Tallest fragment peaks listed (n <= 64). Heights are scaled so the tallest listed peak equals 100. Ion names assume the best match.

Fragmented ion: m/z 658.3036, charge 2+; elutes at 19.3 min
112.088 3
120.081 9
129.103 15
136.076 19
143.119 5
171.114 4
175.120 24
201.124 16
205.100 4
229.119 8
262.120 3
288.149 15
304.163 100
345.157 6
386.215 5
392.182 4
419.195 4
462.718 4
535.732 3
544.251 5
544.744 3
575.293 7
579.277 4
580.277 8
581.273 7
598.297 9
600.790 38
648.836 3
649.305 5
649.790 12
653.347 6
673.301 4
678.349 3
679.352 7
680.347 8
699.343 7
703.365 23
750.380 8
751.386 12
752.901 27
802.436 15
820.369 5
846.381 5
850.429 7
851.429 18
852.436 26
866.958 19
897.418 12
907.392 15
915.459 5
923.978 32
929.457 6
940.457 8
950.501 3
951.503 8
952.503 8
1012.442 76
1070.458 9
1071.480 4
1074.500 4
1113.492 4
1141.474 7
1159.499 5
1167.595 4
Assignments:
175.120	y_1+ +R
304.163	y_2+ +E
419.195	y_3+ +D
575.293	y_4+ +R
462.718	y_7++ +SFD
544.251	y_8++ +Y
600.790	y_9++ +L
229.119	b_2+ +DL
392.182	b_3+ +Y
897.418	b_7+
1012.442	b_8+ +D
1141.474	b_9+ +E
673.301	y_5-NH3+
820.369	y_6-NH3+
907.392	y_7-NH3+
1070.458	y_8-NH3+
535.732	y_8-NH3++
201.124	a_2+
1113.492	a_9+
649.305	precursor-H2O++
649.790	precursor-NH3++
112.088	imm R-NH3
120.081	imm F
136.076	imm Y
Ranking:
- DLYSFDRDER | secure
Modified residues: none; Elemental formula: C56H82N16O21; Monoisotopic mass: 1314.5840 Da; Precursor mass error: +6.5 ppm; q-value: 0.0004; Protein match: Proline--tRNA ligase (proS, A0A8S0WQD2); Protein positions: 159-168; Observed mass: 1314.593 Da; Order not shown by the fragments: S4-D6

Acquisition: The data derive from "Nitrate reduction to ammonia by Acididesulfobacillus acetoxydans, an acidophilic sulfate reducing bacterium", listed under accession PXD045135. The specimen is from Acididesulfobacillus acetoxydans. Experimental condition: strain: DSM 29876; material: cells; medium: anoxic basal medium with glycerol and yeast extract; time: mid-exponential phase; treatment: nitrate as electron acceptor (20 mM nitrate). The proteins underwent trypsin digestion. Instrument: Orbitrap Exploris 480, HCD.